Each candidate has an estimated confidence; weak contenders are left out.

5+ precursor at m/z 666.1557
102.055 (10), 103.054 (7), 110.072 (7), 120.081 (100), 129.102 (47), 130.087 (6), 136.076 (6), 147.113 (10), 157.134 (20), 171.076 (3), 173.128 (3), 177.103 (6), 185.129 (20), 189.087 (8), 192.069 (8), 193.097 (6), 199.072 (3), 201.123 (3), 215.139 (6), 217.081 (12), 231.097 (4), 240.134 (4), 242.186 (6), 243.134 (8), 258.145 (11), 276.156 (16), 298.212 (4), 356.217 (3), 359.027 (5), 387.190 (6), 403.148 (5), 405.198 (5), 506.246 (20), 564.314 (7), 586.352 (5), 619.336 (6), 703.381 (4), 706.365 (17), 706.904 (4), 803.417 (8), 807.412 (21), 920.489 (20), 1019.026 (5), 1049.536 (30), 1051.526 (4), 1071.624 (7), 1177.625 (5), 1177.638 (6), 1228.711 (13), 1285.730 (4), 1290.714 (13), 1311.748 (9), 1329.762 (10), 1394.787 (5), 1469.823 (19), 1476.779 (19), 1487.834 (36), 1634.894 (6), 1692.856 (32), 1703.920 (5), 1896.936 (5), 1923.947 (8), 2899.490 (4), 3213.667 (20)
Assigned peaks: 147.113 (y1) | 276.156 (y2) | 405.198 (y3) | 506.246 (y4) | 619.336 (y5) | 706.365 (y6) | 807.412 (y7) | 920.489 (y8) | 1049.536 (y9) | 1177.625 (y10) | 1290.714 (y11) | 703.381 (y12(2+)) | 1476.779 (y13) | 803.417 (y14(2+)) | 1692.856 (y15) | 1896.936 (y17) | 3213.667 (y30) | 185.129 (b2) | 298.212 (b3) | 564.314 (b5) | 586.352 (b11(2+)) | 1228.711 (b12) | 1329.762 (b13) | 1487.834 (b15) | 1634.894 (b16) | 1019.026 (b20(2+)) | 129.102 (y1-H2O) | 130.087 (y1-NH3) | 258.145 (y2-H2O) | 387.190 (y3-H2O) | 1311.748 (b13-H2O) | 706.904 (b14-H2O(2+)) | 1469.823 (b15-H2O) | 1703.920 (b17-H2O) | 157.134 (a2) | 171.076 (TS-H2O internal) | 173.128 (SL-CO internal) | 189.087 (TS internal) | 199.072 (SE-H2O internal) | 201.123 (SL internal) | 215.139 (LT internal) | 217.081 (SE internal) | 231.097 (TE internal) | 242.186 (LK internal) | 243.134 (LE internal) | 403.148 (SEAD internal) | 102.055 (immonium E) | 110.072 (immonium H) | 120.081 (immonium F)
Peptide call: IALEHGVRPVVGTTGFSEADLKELTSLTEEK
Match confidence: firm, 99%
Modifications: none
Error: +0.5 ppm
Cleavages seen: 24 of 30
Protein: 4-hydroxy-tetrahydrodipicolinate reductase (dapB, P42976)
Residues: 89-119
Species: Bacillus subtilis
Neutral mass: 3325.742 Da
Residues the ladder does not order: E4-H5, G6-V11

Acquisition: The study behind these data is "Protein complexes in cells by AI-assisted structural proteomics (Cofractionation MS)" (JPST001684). Species: Bacillus subtilis subsp. subtilis str. 168. Conditions of this sample: strain: 168. Enzyme: trypsin. Mass spectrometer: Q Exactive.